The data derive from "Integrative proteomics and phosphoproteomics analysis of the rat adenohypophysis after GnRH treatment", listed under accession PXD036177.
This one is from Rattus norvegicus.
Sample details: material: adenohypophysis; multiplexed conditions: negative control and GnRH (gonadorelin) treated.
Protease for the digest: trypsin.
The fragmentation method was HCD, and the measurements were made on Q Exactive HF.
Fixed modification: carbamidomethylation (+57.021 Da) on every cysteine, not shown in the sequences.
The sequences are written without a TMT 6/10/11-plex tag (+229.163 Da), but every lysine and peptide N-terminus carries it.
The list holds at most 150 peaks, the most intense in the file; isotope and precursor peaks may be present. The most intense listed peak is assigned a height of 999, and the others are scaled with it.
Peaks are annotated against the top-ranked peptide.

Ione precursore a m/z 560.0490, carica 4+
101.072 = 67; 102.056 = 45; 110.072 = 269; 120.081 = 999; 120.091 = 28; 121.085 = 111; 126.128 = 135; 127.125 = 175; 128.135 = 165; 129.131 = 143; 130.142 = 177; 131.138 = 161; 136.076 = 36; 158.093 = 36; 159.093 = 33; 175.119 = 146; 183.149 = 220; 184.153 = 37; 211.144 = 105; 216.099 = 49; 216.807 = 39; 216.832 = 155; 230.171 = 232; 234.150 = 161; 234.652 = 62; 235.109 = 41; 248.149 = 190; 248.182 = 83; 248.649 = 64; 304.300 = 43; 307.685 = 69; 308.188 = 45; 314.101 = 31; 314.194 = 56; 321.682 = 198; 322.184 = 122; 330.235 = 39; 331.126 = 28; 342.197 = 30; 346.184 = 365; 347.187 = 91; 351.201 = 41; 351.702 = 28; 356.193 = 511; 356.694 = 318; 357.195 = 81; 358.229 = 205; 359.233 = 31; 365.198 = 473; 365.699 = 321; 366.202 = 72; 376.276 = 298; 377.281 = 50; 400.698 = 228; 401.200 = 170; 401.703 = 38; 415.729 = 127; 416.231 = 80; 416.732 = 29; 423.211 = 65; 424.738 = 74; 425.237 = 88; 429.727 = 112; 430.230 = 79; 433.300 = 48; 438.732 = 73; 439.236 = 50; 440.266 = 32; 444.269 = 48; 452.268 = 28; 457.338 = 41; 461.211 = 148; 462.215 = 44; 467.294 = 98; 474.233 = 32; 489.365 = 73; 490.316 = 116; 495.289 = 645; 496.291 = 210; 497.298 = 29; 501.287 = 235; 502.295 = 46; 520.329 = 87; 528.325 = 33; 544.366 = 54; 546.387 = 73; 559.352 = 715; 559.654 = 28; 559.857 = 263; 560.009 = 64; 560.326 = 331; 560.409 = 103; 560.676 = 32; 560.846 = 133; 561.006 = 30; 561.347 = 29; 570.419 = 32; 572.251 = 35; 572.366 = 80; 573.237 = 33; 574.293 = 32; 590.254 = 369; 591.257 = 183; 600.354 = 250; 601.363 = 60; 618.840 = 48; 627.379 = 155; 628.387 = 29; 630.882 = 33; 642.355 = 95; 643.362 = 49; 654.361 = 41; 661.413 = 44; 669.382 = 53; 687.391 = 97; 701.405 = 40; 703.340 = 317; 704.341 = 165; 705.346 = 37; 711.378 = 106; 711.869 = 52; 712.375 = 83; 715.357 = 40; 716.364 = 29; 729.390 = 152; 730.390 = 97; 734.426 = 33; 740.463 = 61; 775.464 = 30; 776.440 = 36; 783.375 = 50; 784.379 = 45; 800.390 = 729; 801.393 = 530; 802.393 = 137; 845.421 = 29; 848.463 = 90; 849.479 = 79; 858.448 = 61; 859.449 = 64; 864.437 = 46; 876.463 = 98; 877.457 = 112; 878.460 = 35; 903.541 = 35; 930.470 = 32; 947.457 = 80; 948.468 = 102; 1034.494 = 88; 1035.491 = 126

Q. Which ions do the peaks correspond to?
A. y(1) 376.276; y(2) 490.316; y(3) 627.379; y(3)^2+ 314.194; y(4) 740.463; y(5) 903.541; y(5)^2+ 452.268; y(8)^2+ 618.840; y(9)^2+ 654.361; y(10)^2+ 711.869; b(2) 444.269; b(3) 501.287; b(4) 600.354; b(5) 687.391; b(7) 930.470; y(10)-NH3^2+ 703.340; b(5)-H2O 669.382; a(4) 572.366; imm(Q) 101.072; imm(H) 110.072; imm(Y) 136.076; tag ion 230.171; tag reporter 126.128; tag reporter 127.125; tag reporter 128.135; tag reporter 129.131; tag reporter 130.142; tag reporter 131.138; y(1) 13C 377.281; b(3) 13C 502.295; b(4) 13C 601.363; y(3) 13C 628.387; y(10)^2+ 13C 712.375

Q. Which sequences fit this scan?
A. VDGVSQDATTMYIHNK (very strong, 99%)
Probable co-eluting peptide: QHFSFPLEDGNR [z=3] - y(1) 175.119; y(3) 346.184; y(4) 461.211; b(2) 495.289; y(5) 590.254; b(3) 642.355; b(4) 729.390; y(7) 800.390; b(5) 876.463; y(8) 947.457; y(9) 1034.494